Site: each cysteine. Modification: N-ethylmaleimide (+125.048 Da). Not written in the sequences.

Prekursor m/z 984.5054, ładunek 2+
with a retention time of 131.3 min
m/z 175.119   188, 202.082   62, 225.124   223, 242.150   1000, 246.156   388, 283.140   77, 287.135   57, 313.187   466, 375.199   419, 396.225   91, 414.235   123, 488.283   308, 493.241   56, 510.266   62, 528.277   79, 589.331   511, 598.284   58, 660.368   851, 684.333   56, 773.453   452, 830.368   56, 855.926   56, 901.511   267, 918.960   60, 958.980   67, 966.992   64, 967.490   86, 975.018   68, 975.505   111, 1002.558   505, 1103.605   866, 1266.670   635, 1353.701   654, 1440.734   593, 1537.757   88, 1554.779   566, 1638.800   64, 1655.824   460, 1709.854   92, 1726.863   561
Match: LQATNSSYTTQIATLEAR
ID confidence: near certain
PTMs: none
Elemental formula: C83H138N24O31
Calculated monoisotopic mass: 1966.9960 Da
Precursor error: +0.1 ppm
Matched intensity: 95%
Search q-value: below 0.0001
Measured neutral mass: 1966.996 Da
Residues the ladder does not order: L1-Q2
Identified fragments: 175.12 (y1) | 202.08 (int NS) | 225.12 (b2-NH3) | 242.15 (b2) | 246.16 (y2) | 287.14 (int ATN) | 313.19 (b3) | 375.20 (y3) | 396.23 (b4-H2O) | 414.24 (b4) | 488.28 (y4) | 510.27 (b5-H2O) | 528.28 (b5) | 589.33 (y5) | 598.28 (b6-NH3) | 660.37 (y6) | 684.33 (b7-H2O) | 773.45 (y7) | 901.51 (y8) | 918.96 (y17-H2O++) | 975.51 (precursor-H2O++) | 1002.56 (y9) | 1103.61 (y10) | 1266.67 (y11) | 1353.70 (y12) | 1440.73 (y13) | 1537.76 (y14-NH3) | 1554.78 (y14) | 1638.80 (y15-NH3) | 1655.82 (y15) | 1726.86 (y16)

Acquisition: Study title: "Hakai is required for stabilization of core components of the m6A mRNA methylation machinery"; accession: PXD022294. The sample comes from Drosophila melanogaster. Conditions of this sample: strain: S2R+; material: cells; genotype: control knockdown (lacZ dsRNA). Peptides were produced with trypsin as the protease. Mass spectrometer Q Exactive Plus, fragmentation HCD.